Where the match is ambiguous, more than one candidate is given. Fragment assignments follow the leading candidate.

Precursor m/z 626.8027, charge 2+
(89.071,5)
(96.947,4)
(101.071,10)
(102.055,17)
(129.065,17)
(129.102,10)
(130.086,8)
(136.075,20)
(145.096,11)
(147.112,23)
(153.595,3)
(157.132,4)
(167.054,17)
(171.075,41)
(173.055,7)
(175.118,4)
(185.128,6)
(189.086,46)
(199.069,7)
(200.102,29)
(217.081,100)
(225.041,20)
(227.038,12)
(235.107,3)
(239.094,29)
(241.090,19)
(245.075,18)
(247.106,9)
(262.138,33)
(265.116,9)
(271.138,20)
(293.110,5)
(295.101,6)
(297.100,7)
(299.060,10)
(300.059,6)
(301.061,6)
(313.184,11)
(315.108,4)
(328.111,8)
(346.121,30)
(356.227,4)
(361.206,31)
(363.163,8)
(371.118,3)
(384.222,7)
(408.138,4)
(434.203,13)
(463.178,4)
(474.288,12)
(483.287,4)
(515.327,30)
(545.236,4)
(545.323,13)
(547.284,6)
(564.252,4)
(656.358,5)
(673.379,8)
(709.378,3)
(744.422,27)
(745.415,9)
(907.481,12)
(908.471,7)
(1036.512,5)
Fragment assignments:
101.071,immonium Q
102.055,immonium E
129.102,y1-H2O
130.086,y1-NH3
136.075,immonium Y
147.112,y1
157.132,internal AI-CO
185.128,internal AI
189.086,a2
199.069,b2-H2O
200.102,internal AQ
217.081,b2
235.107,internal YA
245.075,internal DE
262.138,y2
265.116,internal EY-CO
271.138,internal AQA
293.110,internal EY
313.184,internal QAI
328.111,b3-H2O
346.121,b3
361.206,y3
363.163,internal YAQ
384.222,internal AQAI
408.138,internal DEY
434.203,internal YAQA
474.288,y4
545.323,y5
656.358,y6-NH3
673.379,y6
744.422,y7
907.481,y8
1036.512,y9
Potential peptides:
  TDEYAQAIVDK	0.99
Mods: none; Chemical formula: C54H85N13O21; Monoisotopic mass: 1251.5983 Da; Intensity explained: 64%; Cleavages seen: 9 of 10; Source protein: Isocitrate dehydrogenase [NAD] catalytic subunit 5, mitochondrial (IDH, A0A0K2GFJ5); Location: 322-332; Species: Nitrospira moscoviensis; Observed mass: 1251.591 Da; Order taken from the database: T1-D2

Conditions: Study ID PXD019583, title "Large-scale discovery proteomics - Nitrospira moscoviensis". Species: Nitrospira moscoviensis. Recorded for this sample: run type: fraction series; strain: M-1; genome: NZ_CP011801.1; material: cells; medium: NOB mineral salts medium with nitrite; setting: membrane bioreactor, steady state; extract: soluble protein fraction, high pH reversed-phase fractionated; fraction: high pH fraction 1. Proteins were cut into peptides with trypsin. Instrument = Q Exactive.